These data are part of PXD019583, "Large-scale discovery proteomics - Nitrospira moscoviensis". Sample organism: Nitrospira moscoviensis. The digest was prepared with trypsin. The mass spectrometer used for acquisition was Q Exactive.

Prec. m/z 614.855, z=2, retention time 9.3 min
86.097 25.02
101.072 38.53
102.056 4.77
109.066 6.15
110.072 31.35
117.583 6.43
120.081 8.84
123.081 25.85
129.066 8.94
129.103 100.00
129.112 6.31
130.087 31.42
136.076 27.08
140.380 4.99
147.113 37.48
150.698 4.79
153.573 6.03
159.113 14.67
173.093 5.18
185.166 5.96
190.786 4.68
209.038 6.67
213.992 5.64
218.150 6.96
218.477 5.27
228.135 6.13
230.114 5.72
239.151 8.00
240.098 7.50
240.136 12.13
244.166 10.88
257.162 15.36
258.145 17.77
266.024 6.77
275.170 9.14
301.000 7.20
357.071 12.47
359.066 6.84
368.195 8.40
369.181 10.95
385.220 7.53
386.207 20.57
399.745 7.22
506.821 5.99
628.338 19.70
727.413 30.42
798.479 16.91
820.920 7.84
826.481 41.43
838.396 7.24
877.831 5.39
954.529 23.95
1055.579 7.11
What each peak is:
m/z 147.113: y1 +K
m/z 275.170: y2 +Q
m/z 230.114: b2 +TQ
m/z 386.207: b3 +R
m/z 628.338: b5 +LE
m/z 727.413: b6 +V
m/z 826.481: b7 +V
m/z 954.529: b8 +Q
m/z 129.103: y1-H2O
m/z 130.087: y1-NH3
m/z 257.162: y2-H2O
m/z 258.145: y2-NH3
m/z 385.220: y3-H2O
m/z 369.181: b3-NH3
m/z 798.479: a7
m/z 86.097: immonium L/I
m/z 101.072: immonium Q
m/z 102.056: immonium E
m/z 129.112: immonium R
Candidate sequences:
* TQRLEVVQQK (secure, 99%)
Mods: none; Formula: C52H93N17O17; Calculated mass: 1227.6935 Da; Explained intensity: 60%; Bonds covered: 7 of 9; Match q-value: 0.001; Organism: Nitrospira moscoviensis; Measured neutral mass: 1227.695 Da